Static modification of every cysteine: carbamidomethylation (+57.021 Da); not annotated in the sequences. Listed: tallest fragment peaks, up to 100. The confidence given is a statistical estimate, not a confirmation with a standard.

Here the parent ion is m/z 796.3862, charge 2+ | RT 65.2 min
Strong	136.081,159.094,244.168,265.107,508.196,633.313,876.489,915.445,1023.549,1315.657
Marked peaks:
mz,ion
244.168,y2 +PK
876.489,y8
1023.549,y9 +F
1315.657,y11 +EY
Candidate sequences:
1. EFEYFSDAVFIPK (fairly confident)
Calculated monoisotopic mass: 1590.7606 Da
Bond coverage: 4 of 12
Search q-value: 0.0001
Order taken from the database: E1-F2, E3-Y4, S6-I11, P12-K13

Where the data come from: Species of origin: Mus musculus. Recorded for this sample: material: liver. The digesting enzyme was trypsin. Spectra were acquired on TripleTOF 5600.